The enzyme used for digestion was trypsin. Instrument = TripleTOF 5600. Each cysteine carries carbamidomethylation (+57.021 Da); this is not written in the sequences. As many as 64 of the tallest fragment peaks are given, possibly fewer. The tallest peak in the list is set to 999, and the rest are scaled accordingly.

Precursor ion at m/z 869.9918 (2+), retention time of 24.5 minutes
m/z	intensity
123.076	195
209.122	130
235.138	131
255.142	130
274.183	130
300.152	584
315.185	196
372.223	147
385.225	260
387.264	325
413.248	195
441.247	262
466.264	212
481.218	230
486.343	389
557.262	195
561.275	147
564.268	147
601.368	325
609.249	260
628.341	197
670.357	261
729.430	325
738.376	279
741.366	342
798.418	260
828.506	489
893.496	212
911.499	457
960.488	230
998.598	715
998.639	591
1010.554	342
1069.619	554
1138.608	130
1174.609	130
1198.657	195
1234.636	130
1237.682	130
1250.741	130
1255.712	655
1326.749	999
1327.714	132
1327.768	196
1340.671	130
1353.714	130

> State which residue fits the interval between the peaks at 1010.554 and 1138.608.
Gap 128.054: glutamine (Q), residue mass 128.059.

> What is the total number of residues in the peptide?
Length: 17 residues.

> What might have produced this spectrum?
LDAIAGEAGIVQDVLVR
Confidence: 0.99

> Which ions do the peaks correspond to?
  274.183 y2
  300.152 b3
  387.264 y3
  413.248 b4
  466.264 b5-H2O
  486.343 y4
  601.368 y5
  729.430 y6
  741.366 b8
  828.506 y7
  911.499 b10
  998.598 y9
  1010.554 b11
  1069.619 y10
  1138.608 b12
  1198.657 y11
  1237.682 y12-H2O
  1255.712 y12
  1326.749 y13